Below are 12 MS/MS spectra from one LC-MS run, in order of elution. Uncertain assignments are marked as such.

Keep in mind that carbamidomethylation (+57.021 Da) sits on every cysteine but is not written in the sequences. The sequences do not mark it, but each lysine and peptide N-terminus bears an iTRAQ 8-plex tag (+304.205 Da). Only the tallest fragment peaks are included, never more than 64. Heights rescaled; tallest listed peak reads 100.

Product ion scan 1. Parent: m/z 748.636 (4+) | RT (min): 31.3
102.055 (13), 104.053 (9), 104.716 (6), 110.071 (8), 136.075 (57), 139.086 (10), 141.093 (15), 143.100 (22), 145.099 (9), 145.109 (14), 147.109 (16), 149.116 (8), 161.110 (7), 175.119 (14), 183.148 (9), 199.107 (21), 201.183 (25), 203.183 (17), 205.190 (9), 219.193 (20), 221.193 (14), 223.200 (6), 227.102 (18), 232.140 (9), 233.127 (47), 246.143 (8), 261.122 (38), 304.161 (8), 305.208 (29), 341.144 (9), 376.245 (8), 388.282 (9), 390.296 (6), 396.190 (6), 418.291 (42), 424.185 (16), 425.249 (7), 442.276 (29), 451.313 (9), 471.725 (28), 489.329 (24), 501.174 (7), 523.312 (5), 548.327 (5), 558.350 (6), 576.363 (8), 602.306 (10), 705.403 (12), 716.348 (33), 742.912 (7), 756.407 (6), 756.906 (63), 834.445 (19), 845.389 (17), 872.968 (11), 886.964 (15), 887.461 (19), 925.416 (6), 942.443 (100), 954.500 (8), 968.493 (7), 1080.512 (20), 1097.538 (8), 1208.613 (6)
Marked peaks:
102.055 immonium E
104.053 immonium M
136.075 immonium Y
175.119 y1
199.107 int(PE-28)
227.102 int(PE)
232.140 y2
233.127 int(PY-28)
261.122 int(PY)
341.144 int(PEN)
390.296 a1
418.291 b1
424.185 int(PYY)
425.249 y4-17
442.276 y4
471.725 y8(2+)
489.329 b2
501.174 int(PENC)
558.350 b3-18
576.363 b3
602.306 y5
705.403 b4
716.348 y6
756.906 b8(2+)
834.445 b5
845.389 y7
886.964 b10(2+)
887.461 b10(2+)+i
925.416 y8-17
942.443 y8
968.493 b11(2+)
1080.512 b7
Sequence: LASEEMDKPYYIPENCPIGR via the M+1 peak
Confidence in the match: high
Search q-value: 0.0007
Organism: Microcystis aeruginosa

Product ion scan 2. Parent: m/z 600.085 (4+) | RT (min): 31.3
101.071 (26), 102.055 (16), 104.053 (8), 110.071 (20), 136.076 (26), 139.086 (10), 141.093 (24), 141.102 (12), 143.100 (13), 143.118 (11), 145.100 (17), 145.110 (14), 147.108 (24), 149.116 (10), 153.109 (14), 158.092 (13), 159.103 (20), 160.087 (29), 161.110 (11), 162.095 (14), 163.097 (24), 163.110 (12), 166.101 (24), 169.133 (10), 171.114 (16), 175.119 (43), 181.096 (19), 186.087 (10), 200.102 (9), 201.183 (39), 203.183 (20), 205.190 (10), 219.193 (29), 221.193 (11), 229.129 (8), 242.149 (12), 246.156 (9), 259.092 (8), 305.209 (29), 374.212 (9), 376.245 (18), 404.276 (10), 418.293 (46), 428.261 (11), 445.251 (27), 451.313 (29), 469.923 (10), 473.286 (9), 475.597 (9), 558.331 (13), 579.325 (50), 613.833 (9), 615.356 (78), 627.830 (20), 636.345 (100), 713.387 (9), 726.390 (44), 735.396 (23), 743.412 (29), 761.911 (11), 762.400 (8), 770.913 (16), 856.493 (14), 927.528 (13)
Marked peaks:
101.071 immonium Q
102.055 immonium E
143.118 int(GL-28)
158.092 y1-17
171.114 int(GL)
175.119 y1
186.087 int(QG)
200.102 int(AQ)
229.129 y2-17
242.149 int(LQ)
246.156 y2
305.209 tag ion
374.212 y3
418.293 b1
445.251 y4
473.286 b5(2+)
558.331 y5
579.325 b7(2+)
615.356 y6
627.830 b8-17(2+)
636.345 b8(2+)
735.396 b10(2+)
743.412 y7
761.911 b11-18(2+)
762.400 b11-17(2+)
770.913 b11(2+)
856.493 y8
927.528 y9
Sequence: ILEREPDNPTALQGLAQAR via the M+1 peak
Confidence in the match: high
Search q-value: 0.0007
Organism: Microcystis aeruginosa

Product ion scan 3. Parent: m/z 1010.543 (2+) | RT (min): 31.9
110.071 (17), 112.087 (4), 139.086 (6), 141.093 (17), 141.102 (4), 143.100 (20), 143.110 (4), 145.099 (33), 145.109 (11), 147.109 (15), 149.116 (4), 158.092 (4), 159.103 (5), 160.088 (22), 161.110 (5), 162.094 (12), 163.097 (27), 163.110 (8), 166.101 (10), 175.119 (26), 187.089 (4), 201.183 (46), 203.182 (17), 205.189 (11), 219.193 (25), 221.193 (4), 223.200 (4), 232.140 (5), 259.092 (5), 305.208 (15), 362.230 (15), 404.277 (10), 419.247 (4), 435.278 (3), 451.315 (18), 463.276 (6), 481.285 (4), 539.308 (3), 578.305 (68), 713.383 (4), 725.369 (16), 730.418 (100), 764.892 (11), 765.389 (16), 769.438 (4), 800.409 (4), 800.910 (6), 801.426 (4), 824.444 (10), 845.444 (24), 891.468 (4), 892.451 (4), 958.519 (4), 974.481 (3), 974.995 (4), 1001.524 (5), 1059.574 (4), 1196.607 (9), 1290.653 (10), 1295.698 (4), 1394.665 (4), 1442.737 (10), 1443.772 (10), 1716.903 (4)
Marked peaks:
110.071 immonium H
112.087 immonium R-17
158.092 y1-17
175.119 y1
232.140 y2
305.208 tag ion
362.230 b1
435.278 a2
463.276 b2
578.305 b3
713.383 y8-17
725.369 b4
730.418 y8
824.444 b5
845.444 y9
958.519 y10
1001.524 parent-18(2+)
1059.574 y11
1196.607 y12
1290.653 b9
1295.698 y13
Sequence: GTN(deam)FVHTLN(deam)GSGLAIGR
Confidence in the match: high
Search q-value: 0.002
Organism: Microcystis aeruginosa

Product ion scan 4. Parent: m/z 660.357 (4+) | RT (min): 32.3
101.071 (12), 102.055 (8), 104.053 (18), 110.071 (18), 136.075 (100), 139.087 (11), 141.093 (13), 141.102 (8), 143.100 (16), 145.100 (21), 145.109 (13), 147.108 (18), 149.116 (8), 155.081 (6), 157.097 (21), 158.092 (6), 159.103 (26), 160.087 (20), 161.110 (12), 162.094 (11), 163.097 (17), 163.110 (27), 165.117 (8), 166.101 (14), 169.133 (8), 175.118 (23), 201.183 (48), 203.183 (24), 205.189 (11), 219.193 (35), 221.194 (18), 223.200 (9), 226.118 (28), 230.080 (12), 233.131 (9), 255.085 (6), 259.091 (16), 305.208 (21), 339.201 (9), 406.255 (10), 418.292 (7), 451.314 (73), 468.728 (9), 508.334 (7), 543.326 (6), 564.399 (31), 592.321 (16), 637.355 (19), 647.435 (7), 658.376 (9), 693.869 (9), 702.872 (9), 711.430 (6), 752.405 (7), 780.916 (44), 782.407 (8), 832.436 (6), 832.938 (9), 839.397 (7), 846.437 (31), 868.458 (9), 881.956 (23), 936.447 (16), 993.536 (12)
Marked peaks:
102.055 immonium E
104.053 immonium M
136.075 immonium Y
406.255 b1
451.314 y1
564.399 y2
592.321 b3
647.435 y3-64
693.869 b10-18(2+)
702.872 b10(2+)
711.430 y3
752.405 b11(2+)
780.916 b12(2+)
846.437 b13(2+)
881.956 b14(2+)
Sequence: TGEPFDRPVTVGMAYM(ox)LK via the M+2 peak
Confidence in the match: high
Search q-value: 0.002
Organism: Microcystis aeruginosa

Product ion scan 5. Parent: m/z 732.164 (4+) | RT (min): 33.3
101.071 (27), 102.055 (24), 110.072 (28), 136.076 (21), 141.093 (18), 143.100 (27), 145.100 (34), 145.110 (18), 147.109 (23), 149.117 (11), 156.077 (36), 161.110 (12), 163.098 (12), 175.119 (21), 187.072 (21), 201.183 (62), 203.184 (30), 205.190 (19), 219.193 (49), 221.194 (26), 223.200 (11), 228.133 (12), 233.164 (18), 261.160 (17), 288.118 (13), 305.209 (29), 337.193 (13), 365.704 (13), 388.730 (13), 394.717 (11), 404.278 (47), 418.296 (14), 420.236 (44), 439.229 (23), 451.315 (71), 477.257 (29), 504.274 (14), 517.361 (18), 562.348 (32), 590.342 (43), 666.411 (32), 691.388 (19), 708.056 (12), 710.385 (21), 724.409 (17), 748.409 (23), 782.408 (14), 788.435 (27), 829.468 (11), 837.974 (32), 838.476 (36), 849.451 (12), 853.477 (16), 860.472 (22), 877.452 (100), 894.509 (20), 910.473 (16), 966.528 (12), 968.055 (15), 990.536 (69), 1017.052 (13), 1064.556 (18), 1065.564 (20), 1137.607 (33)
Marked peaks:
101.071 immonium Q
102.055 immonium E
288.118 int(TGE)
305.209 tag ion
388.730 y4-18(2+)
420.236 b1
451.315 y1
477.257 b2
562.348 a3
590.342 b3
666.411 y3
691.388 b4
724.409 y10(2+)
748.409 b5
788.435 y11(2+)
829.468 y12-17(2+)
837.974 y12(2+)
838.476 y12(2+)+i
849.451 a6
877.452 b6
894.509 y13(2+)
968.055 y14(2+)
990.536 b7
1137.607 b8
Sequence: DGITGELFIVQARPETVQSQK via the M+1 peak
Confidence in the match: high
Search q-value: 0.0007
Organism: Microcystis aeruginosa

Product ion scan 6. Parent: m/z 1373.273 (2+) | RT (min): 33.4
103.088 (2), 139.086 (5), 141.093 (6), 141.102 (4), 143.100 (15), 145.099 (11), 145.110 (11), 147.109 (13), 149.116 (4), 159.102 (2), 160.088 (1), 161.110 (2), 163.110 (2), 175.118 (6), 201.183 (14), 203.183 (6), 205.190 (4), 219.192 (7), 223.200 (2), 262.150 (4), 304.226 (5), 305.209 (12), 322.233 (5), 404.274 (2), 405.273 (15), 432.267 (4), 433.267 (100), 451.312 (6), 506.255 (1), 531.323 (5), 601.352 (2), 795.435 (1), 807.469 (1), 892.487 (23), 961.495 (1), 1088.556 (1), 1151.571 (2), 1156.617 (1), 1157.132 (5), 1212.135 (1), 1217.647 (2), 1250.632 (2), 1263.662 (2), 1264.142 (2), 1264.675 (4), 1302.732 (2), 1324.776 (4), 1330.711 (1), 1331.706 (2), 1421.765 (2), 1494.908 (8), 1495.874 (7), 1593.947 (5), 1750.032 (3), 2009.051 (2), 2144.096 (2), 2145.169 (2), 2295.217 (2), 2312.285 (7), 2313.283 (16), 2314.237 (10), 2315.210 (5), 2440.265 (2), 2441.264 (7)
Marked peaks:
175.118 y1
262.150 y2
305.209 tag ion
405.273 a1
433.267 b1
531.323 y5
601.352 b3
795.435 y7
892.487 y8
1151.571 b8
1156.617 y19(2+)
1250.632 b9
1324.776 y9
1494.908 y11
1593.947 y12
1750.032 y14
2295.217 y19-17
2312.285 y19
2313.283 y19+i
Sequence: QPASFCGVVGLKPTYGLVSR via the M+1 peak
Confidence in the match: high
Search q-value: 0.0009
Organism: Microcystis aeruginosa

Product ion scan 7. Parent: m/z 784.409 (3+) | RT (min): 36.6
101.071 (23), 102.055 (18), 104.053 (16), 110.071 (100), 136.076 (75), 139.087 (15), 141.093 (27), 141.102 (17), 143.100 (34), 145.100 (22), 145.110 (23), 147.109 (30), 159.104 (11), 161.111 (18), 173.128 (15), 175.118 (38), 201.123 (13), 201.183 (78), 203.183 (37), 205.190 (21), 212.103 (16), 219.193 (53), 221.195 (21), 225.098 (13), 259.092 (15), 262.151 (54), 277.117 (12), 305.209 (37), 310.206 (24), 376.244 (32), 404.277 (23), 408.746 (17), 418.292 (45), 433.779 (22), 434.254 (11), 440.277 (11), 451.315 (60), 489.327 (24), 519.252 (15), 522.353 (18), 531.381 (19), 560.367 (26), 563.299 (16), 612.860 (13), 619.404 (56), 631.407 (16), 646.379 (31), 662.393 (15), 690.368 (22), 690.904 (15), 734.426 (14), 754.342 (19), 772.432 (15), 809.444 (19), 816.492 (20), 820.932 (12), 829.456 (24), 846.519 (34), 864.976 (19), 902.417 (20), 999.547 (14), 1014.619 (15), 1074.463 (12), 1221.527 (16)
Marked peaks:
101.071 immonium Q
104.053 immonium M
110.071 immonium H
175.118 y1
376.244 b1
489.327 b2
560.367 b3
563.299 y5
631.407 b4
816.492 b6
902.417 y8
1074.463 y10
1221.527 y11
Sequence: ALAAQGLSIFGDHSDVMSAR via the M+1 peak
Confidence in the match: high
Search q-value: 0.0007
Organism: Microcystis aeruginosa

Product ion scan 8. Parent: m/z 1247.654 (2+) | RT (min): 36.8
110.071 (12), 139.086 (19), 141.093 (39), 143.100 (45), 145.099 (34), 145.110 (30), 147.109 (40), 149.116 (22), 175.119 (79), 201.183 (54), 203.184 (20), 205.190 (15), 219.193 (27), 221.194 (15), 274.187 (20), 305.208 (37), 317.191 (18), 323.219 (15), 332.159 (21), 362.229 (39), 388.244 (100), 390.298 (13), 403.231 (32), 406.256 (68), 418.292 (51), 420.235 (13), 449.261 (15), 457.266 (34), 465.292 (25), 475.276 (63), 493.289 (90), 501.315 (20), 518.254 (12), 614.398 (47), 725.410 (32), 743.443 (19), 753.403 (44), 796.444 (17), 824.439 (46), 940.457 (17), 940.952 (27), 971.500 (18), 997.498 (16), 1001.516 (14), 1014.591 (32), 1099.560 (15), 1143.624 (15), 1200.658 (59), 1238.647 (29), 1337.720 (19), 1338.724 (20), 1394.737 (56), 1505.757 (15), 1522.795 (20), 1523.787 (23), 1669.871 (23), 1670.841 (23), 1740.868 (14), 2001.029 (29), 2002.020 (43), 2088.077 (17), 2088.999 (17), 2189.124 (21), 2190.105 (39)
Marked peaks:
110.071 immonium H
175.119 y1
317.191 y3
332.159 int(PYA)
406.256 b1
465.292 a2
475.276 b2-18
493.289 b2
501.315 y5
614.398 y6
725.410 a4
743.443 y7
753.403 b4
796.444 a5
824.439 b5
940.457 b15(2+)
940.952 b15(2+)+i
971.500 b6
1014.591 y10
1099.560 b7
1143.624 y11
1200.658 y12
1238.647 parent-17(2+)
1337.720 y13
1338.724 y13+i
1394.737 y14
1505.757 y15-17
1522.795 y15
1523.787 y15+i
1669.871 y16
1740.868 y17
2001.029 y19
2002.020 y19+i
2088.077 y20
Sequence: TSPYAFQGHGESALELLAAAR via the M+1 peak
Confidence in the match: high
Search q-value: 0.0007
Organism: Microcystis aeruginosa

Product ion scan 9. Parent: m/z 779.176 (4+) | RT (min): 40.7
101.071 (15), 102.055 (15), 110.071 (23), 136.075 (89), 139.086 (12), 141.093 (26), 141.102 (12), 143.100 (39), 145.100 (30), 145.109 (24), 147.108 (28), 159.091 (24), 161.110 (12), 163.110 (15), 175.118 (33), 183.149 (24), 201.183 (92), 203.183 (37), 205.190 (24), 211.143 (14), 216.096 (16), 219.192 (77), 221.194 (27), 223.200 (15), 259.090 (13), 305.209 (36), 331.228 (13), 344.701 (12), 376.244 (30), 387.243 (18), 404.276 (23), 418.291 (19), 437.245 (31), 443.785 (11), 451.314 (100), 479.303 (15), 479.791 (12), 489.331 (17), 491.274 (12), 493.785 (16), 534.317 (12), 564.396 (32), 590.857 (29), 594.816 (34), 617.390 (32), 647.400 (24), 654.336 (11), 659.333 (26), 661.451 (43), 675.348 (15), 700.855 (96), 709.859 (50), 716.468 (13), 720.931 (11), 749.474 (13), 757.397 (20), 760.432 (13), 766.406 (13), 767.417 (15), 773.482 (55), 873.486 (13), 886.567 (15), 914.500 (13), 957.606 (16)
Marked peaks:
102.055 immonium E
110.071 immonium H
136.075 immonium Y
183.149 int(PL-28)
211.143 int(PL)
259.090 int(EE)
305.209 tag ion
331.228 y3(2+)
344.701 b3(2+)
387.243 y4-17(2+)
404.276 b1
437.245 b5(2+)
451.314 y1
493.785 b6(2+)
564.396 y2
594.816 b8(2+)
659.333 b9(2+)
661.451 y3
700.855 b10-18(2+)
709.859 b10(2+)
757.397 b11-18(2+)
766.406 b11(2+)
873.486 b5
Sequence: VHFANISDETIIAYVDTEEPLK via the M+1 peak
Confidence in the match: fairly high
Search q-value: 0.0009
Organism: Microcystis aeruginosa

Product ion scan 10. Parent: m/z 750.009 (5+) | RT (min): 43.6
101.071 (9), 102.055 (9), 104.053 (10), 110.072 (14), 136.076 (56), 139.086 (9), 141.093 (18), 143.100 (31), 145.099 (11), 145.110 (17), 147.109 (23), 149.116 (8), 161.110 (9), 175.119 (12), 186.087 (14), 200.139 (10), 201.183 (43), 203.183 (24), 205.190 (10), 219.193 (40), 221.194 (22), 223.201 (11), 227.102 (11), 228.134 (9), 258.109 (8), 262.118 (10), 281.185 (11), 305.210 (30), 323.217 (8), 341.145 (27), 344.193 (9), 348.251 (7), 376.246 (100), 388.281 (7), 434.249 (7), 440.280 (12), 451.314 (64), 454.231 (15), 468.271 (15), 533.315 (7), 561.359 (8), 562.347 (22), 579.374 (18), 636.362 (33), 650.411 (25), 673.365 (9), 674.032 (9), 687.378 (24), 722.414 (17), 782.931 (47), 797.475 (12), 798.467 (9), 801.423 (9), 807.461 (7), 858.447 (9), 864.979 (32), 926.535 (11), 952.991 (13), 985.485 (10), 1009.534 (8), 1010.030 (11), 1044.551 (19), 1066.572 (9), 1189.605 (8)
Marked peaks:
101.071 immonium Q
102.055 immonium E
136.076 immonium Y
305.210 tag ion
341.145 int(PEN)
348.251 a1
376.246 b1
451.314 y1
561.359 y2-18
562.347 y2-17
579.374 y2
636.362 b3
650.411 y3
782.931 b8(2+)
797.475 y4
926.535 y5
952.991 b11(2+)
985.485 b6
1009.534 b12(2+)
1010.030 b12(2+)+i
Sequence: APYYGEFKPENLLFNANLQEFAQK via the M+2 peak
Confidence in the match: medium
Other candidates: APYYGEFKPENLLFNAN(deam)LQEFAQK via the M+1 peak - very low; APYYGEFKPENLLFN(deam)ANLQEFAQK via the M+1 peak - very low; APYYGEFKPEN(deam)LLFNANLQEFAQK via the M+1 peak - very low
Either deamidation, or the instrument picked a heavier isotope.
Organism: Microcystis aeruginosa

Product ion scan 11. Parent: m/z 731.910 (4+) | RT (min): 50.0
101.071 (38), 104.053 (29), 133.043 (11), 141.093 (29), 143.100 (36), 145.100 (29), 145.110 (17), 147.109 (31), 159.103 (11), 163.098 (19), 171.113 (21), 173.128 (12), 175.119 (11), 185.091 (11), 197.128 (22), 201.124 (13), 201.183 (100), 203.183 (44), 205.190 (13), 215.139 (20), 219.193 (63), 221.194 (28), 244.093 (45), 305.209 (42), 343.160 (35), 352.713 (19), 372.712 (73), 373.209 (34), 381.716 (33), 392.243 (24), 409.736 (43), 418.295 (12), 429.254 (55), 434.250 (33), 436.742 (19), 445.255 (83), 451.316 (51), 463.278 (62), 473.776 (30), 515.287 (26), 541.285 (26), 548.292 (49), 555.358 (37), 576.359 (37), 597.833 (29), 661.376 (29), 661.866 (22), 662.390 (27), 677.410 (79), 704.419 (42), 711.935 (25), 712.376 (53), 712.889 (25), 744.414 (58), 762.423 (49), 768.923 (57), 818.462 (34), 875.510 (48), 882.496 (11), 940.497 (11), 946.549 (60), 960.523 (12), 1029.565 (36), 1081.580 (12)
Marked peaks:
101.071 immonium Q
305.209 tag ion
343.160 int(VDQ)
434.250 b1
451.316 y1
541.285 y6(2+)
548.292 b2
597.833 y7(2+)
661.376 b3
661.866 y8(2+)
712.376 y9(2+)
744.414 b4-18
762.423 b4
768.923 y10(2+)
818.462 y11(2+)
875.510 b5
882.496 y12(2+)
946.549 b6
1081.580 y6
Sequence: ENITLAVDQVLTQLSEEERK via the M+1 peak
Confidence in the match: fairly high
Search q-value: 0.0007
Organism: Microcystis aeruginosa

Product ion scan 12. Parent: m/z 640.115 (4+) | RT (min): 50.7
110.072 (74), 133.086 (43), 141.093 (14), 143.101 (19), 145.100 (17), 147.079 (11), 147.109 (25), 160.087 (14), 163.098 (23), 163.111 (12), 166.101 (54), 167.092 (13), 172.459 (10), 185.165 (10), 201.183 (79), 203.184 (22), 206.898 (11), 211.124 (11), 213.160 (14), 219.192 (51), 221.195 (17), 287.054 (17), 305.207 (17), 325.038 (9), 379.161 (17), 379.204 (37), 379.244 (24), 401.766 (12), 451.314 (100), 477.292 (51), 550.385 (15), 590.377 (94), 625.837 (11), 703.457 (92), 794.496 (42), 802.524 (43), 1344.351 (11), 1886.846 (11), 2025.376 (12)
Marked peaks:
110.072 immonium H
305.207 tag ion
451.314 y1
477.292 b2
550.385 y2
590.377 b3
703.457 b4
794.496 y4
802.524 b5
Sequence: TALLVIFLCEHCPFVK via the M+2 peak
Confidence in the match: fairly high
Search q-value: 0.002
Organism: Microcystis aeruginosa

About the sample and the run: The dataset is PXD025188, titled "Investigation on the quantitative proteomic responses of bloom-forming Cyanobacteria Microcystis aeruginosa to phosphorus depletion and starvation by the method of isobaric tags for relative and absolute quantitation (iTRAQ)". Organism(s): Microcystis aeruginosa. Recorded for this sample: strain: FACHB-905; material: cells; medium: BG-11 with varied phosphorus; time: 7 days; mixed conditions: phosphorus 5.4 mg/L (2 replicates), 0.054 mg/L (3 replicates), 0 mg/L (3 replicates); fraction: SCX fraction 10. Enzyme: trypsin. Fragment spectra were generated by HCD and measured on Q Exactive HF.